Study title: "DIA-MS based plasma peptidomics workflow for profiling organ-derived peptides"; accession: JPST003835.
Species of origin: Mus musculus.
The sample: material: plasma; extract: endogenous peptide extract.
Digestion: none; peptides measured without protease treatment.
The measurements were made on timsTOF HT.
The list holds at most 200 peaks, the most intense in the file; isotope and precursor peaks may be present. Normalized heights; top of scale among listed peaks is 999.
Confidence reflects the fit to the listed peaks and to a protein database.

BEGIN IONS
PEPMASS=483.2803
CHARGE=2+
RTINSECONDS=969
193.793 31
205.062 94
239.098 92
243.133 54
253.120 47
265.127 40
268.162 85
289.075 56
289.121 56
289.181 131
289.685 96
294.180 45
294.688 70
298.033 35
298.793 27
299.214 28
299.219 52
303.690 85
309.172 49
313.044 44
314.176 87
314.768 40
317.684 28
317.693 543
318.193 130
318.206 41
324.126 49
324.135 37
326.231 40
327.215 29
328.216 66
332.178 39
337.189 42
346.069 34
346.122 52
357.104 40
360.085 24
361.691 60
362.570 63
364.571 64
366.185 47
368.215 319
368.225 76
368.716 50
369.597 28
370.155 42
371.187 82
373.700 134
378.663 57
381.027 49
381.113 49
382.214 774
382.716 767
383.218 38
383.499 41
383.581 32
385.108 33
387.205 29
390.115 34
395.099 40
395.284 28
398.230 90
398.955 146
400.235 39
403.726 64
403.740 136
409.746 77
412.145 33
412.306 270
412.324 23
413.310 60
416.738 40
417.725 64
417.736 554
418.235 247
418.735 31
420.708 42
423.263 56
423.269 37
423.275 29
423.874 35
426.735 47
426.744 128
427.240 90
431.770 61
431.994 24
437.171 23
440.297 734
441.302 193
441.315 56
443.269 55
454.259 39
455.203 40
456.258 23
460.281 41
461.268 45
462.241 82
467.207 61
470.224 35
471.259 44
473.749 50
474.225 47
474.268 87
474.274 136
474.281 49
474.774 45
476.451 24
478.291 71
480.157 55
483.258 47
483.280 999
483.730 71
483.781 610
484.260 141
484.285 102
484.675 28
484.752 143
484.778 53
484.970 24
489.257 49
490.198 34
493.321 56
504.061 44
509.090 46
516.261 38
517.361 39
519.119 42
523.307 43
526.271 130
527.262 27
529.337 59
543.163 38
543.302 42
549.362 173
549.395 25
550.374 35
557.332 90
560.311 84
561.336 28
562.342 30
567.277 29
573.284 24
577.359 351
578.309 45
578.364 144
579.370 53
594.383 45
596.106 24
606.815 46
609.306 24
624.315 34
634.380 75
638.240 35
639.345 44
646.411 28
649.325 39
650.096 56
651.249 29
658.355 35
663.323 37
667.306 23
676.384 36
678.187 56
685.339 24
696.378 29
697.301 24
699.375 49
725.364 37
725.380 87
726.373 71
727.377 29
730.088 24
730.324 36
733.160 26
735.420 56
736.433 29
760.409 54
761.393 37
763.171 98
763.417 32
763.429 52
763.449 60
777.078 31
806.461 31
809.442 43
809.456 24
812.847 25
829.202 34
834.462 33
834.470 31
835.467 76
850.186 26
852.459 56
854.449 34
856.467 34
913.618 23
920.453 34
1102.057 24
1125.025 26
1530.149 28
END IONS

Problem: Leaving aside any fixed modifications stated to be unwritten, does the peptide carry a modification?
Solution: No, none to report.

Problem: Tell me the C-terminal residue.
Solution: That is leucine or isoleucine (L/I).

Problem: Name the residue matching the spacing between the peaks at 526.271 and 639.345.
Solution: Here the gap is 113.074, a match for leucine or isoleucine (L/I) with its residue mass of 113.084.

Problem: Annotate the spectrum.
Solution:
289.181: b5++
289.685: b5++ M+1
299.219: a3
314.176: y3-H2O
317.693: b6++
318.193: b6++ M+1
327.215: b3
332.178: y3
371.187: y4-H2O
373.700: b7-NH3++
382.214: b7++
382.716: b7++ M+1
383.218: b7++ M+2
412.306: a4
413.310: a4 M+1
417.736: b8++
418.235: b8++ M+1
418.735: b8++ M+2
423.269: b4-NH3
440.297: b4
441.302: b4 M+1
474.274: p-H2O++
474.774: p-H2O++ M+1
483.280: p++
483.781: p++ M+1
484.285: p++ M+2
526.271: y5
549.362: a5
577.359: b5
578.364: b5 M+1
579.370: b5 M+2
634.380: b6
639.345: y6
763.429: b7
806.461: a8
809.442: y8
834.462: b8

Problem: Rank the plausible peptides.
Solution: RGLLHGEAL (0.99)

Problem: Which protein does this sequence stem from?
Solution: Caskin-2 (Caskin2, Q8VHK1), residues 623 to 631.

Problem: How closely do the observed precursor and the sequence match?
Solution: +0.7 ppm, based on a calculated m/z of 483.2800.

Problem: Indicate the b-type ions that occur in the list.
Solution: b3, b4, b5, b6, b7 and b8.

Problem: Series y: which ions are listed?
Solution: y3, y5, y6 and y8.